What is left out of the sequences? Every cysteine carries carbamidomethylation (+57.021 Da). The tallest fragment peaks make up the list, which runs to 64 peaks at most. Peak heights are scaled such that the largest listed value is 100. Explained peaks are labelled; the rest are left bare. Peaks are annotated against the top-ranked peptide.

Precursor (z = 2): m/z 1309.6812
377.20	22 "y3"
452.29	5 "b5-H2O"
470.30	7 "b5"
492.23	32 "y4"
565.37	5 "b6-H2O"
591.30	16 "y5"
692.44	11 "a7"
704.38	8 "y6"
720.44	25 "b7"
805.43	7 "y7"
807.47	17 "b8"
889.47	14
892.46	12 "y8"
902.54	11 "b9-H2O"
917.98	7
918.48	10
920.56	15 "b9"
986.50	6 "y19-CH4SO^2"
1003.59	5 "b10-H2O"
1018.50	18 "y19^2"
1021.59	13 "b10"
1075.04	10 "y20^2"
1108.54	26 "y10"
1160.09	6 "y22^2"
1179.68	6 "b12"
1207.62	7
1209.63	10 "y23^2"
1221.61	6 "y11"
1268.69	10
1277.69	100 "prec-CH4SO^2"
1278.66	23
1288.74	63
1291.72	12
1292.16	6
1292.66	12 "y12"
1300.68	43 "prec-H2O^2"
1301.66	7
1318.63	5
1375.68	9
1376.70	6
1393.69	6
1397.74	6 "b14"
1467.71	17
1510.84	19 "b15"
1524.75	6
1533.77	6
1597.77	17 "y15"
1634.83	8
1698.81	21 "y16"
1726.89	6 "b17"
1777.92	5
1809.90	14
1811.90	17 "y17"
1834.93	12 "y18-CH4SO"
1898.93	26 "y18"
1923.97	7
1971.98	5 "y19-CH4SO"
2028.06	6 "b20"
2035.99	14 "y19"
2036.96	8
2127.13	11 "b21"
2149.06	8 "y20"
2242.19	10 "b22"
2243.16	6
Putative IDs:
- VTVGILHSLTGTM[Oxidation]AISESTLVDTEK (99%)
Elemental formula: C112H192N28O41S | Matched intensity: 71% | Backbone bonds with an ion: 18 of 24 | Observed mass: 2617.348 Da | Residues whose order the peaks leave open: V1-T2, G4-I5, G11-T12, S16-E17, T23-K25

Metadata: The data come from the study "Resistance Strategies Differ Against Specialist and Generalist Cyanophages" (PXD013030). Sample details: organism: Synechococcus; treatment: cyanophage infection. Digestion protease: trypsin. Instrument and fragmentation method: Q Exactive, HCD.